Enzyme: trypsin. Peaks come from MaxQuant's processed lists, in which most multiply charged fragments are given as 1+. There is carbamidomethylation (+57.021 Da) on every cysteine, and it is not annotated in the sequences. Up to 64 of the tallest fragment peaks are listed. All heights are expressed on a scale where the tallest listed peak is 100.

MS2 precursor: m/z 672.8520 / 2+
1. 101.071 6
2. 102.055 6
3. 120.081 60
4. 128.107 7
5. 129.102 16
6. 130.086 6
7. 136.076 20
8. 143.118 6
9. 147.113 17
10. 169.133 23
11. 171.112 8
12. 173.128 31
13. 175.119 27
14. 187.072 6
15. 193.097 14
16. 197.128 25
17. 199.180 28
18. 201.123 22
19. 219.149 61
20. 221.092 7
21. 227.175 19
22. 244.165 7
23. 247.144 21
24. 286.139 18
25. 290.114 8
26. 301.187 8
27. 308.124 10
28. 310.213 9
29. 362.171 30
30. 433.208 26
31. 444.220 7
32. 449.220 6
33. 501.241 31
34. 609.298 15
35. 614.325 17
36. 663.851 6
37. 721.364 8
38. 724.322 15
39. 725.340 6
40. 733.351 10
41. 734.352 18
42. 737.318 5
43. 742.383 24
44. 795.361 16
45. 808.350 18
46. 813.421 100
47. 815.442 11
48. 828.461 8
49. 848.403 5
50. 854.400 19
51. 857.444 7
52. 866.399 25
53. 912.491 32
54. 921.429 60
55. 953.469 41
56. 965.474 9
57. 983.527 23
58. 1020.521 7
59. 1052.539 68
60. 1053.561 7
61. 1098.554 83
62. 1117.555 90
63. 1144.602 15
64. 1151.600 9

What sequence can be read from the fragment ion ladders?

The neutral mass is 1343.689 Da for the 2+ precursor at m/z 672.8520.

In the y series, reading runs from the C-terminus and begins at water plus a proton (19.018):
y1 175.119: +156.101 = R
y(n) 444.220: +269.101 = a gap (residues unknown)
y(n) 501.241: +57.021 = G
y(n) 614.325: +113.084 = L/I
y(n) 742.383: +128.058 = Q
y(n) 813.421: +71.038 = A
y(n) 912.491: +99.070 = V
y(n) 983.527: +71.036 = A
y(n) 1098.554: +115.027 = D
MH+ exceeds the last y ion by 246.14, corresponding to perhaps F + V (order unknown)

b series from the N-terminal end, starting value H+ (1.007):
b2 247.144: +246.137 = perhaps F + V (order unknown)
b3 362.171: +115.027 = D
b4 433.208: +71.037 = A

These singly charged ions give only part of the sequence: {246.137}DAVAQLG{269.101}R. Mass does not tell L from I, so L stands for either.

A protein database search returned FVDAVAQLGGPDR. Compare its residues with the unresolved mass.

246.137 = FV (calculated 246.137)
269.101 = GPD (calculated 269.101)
Its calculated mass is 1343.683 Da, and the precursor gives 1343.689.

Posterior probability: 99%
Marked peaks: 175.119 (y1) | 444.220 (y4) | 501.241 (y5) | 614.325 (y6) | 742.383 (y7) | 813.421 (y8) | 912.491 (y9) | 983.527 (y10) | 1098.554 (y11) | 247.144 (b2) | 362.171 (b3) | 433.208 (b4) | 219.149 (a2) | 286.139 (int(VDA)) | 101.071 (immonium Q) | 120.081 (immonium F)